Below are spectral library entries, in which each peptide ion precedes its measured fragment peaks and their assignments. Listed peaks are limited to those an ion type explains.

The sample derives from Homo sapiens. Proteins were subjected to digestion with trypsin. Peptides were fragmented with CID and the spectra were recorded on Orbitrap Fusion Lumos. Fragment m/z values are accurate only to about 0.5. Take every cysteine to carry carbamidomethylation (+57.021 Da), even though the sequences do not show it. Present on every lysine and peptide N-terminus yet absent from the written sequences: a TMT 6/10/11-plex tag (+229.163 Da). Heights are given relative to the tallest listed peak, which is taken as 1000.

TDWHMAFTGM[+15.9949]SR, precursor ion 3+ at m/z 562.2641
385.32   605 b4^2
446.31   890 b2
447.34   37 b2 13C
450.78   388 b5^2
458.93   34 y8^2
466.22   119 y4
486.34   588 b6^2
527.24   66 y9^2
567.30   29 y5
610.37   40 b8^2
611.51   119 y10-H2O^2
620.42   1000 y10^2
632.38   51 b3
712.48   23 b10^2
714.35   347 y6
715.33   40 y6 13C
769.43   135 b4
785.40   403 y7
786.37   44 y7 13C
916.48   279 y8
917.49   35 y8 13C
Estimated probability: 99%

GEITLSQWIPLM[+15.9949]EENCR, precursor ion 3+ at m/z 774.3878
449.21   34 y3
529.32   28 b3
532.78   382 y8^2
572.86   615 b8^2
589.29   96 y9^2
629.41   352 b9^2
682.29   29 y10^2
707.21   48 y5
708.02   20 y5 13C
743.61   77 b5
746.47   24 y11^2
830.51   34 b6
854.34   39 y6
958.58   310 b7
959.55   28 b7 13C
1064.45   1000 y8
1065.42   111 y8 13C
1074.16   30 b16^2
1144.60   137 b8
1177.60   75 y9
1257.73   261 b9
1258.69   35 b9 13C
Estimated probability: 99%

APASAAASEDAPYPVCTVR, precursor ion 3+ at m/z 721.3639
301.28   52 b1
349.68   89 b6^2
385.33   141 b7^2
428.84   149 b8^2
469.35   40 b3
484.37   186 b9-H2O^2
493.33   54 b9^2
496.41   319 y8^2
531.90   120 y9^2
535.32   293 y4
541.78   95 b10-H2O^2
550.87   279 b10^2
577.41   130 b11-H2O^2
586.47   705 b11^2
627.42   102 b5
634.80   98 b12^2
697.50   43 y12^2
698.46   144 b6
707.44   62 b13-H2O^2
731.42   523 y6
732.46   63 y6 13C
769.47   264 b7
814.58   354 b15^2
856.51   46 b8
894.54   68 y7
985.62   246 b9 or b18-H2O^2
991.57   1000 y8
992.58   154 y8 13C
994.49   96 b18^2
1062.59   64 y9
1100.58   75 b10
1171.59   356 b11
1172.58   60 b11 13C
1177.61   76 y10
1431.71   54 b13
Estimated probability: 99%

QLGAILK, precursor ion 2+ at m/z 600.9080
330.26   191 a1
358.24   770 b1
359.13   31 b1 13C
376.30   605 y1
377.22   34 y1 13C
443.31   130 a2
471.31   601 b2
489.40   562 y2
490.40   33 y2 13C
528.32   379 b3
571.34   182 a4
592.23   468 parent-H2O^2
673.52   186 y4
684.52   68 a5
712.53   511 b5
730.52   964 y5
731.37   48 y5 13C
825.58   371 b6
843.59   1000 y6
844.59   72 y6 13C
Estimated probability: 95%